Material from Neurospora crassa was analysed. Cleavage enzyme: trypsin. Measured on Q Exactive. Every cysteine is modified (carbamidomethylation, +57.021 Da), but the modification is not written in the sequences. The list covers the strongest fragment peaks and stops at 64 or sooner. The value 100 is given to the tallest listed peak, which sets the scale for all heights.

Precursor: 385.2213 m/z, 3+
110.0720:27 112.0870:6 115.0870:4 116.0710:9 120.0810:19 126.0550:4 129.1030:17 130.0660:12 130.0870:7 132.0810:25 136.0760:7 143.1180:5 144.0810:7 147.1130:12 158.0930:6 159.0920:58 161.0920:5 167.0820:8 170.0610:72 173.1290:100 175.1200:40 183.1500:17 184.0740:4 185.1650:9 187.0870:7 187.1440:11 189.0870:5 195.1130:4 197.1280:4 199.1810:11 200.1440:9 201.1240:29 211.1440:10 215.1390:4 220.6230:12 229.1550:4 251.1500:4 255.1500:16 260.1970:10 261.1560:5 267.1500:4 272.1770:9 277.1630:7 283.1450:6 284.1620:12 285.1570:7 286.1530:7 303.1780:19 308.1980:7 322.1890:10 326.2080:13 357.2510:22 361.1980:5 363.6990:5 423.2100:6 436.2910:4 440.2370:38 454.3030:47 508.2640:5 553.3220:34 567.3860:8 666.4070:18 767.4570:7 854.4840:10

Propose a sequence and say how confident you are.
WLSTLLHQR (prob. 99%)

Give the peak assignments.
159.0920 imm. W | 175.1200 y1+ | 440.2370 y3+ | 553.3220 y4+ | 110.0720 imm. H | 303.1780 y2+ | 666.4070 y5+ | 220.6230 y3++ | 854.4840 y7+ | 272.1770 a2+ | 767.4570 y6+ | 277.1630 y4++ | 286.1530 y2-NH3+ | 112.0870 imm. R-NH3 | 158.0930 y1-NH3+ | 423.2100 y3-NH3+